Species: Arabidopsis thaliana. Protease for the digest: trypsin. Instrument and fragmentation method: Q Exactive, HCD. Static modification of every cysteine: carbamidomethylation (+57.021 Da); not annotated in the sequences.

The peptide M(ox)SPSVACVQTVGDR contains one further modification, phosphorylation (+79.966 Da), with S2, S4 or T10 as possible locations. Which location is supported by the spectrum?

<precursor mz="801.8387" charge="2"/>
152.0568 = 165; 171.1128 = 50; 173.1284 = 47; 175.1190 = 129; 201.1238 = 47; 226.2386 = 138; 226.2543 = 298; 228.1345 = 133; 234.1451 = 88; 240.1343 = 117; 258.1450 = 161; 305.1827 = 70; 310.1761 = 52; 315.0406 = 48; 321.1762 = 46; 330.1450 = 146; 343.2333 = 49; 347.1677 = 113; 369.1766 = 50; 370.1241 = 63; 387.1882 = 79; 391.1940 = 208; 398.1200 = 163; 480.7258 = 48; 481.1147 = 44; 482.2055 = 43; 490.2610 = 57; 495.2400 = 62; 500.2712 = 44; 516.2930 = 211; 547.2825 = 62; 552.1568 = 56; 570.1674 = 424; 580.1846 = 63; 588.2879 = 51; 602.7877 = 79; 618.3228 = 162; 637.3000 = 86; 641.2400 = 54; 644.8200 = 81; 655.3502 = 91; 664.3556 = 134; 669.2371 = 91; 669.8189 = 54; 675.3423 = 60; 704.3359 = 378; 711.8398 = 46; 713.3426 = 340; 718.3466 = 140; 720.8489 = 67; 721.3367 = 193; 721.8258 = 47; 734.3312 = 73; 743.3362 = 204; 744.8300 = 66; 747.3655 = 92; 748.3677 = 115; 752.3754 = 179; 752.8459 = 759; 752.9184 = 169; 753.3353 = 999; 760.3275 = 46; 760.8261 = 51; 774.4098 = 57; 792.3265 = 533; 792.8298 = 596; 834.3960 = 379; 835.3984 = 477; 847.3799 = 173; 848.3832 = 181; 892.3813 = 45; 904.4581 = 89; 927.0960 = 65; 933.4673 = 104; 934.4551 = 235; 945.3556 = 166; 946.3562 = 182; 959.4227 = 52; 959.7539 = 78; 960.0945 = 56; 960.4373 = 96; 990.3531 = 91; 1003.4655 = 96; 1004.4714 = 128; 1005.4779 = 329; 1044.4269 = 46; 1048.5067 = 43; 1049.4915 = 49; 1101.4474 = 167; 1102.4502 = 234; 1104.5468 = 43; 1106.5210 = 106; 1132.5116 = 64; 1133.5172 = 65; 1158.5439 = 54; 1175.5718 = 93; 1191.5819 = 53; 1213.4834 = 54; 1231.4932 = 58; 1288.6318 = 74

For y12²⁺ at 644.8200, y11 at 1191.5819 and y12 at 1288.6318, S2 gives a match and placement on S4 gives none. With the modification on S2 there is a fit to y12²⁺ at 644.8200, b6 at 669.2371 and y9 at 1005.4779; with it on T10 there is not. Result: site S2, M(ox)S(ph)PSVACVQTVGDR.

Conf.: almost certain, 99%
Fragment ions:
| m/z | ion |
|---|---|
| 175.1190 | y1 |
| 240.1343 | int. SVA-H2O |
| 258.1450 | int. SVA |
| 315.0406 | b2 |
| 330.1450 | y3-NH3 |
| 347.1677 | y3 |
| 481.1147 | b4-H2O |
| 547.2825 | y5 |
| 580.1846 | b5-H2O |
| 641.2400 | a6 |
| 644.8200 | y12²⁺ |
| 669.2371 | b6 |
| 675.3423 | y6 |
| 752.8459 | precursor-H3PO4²⁺ |
| 774.4098 | y7 |
| 792.8298 | precursor-H2O²⁺ |
| 1005.4779 | y9 |
| 1104.5468 | y10 |
| 1191.5819 | y11 |
| 1288.6318 | y12 |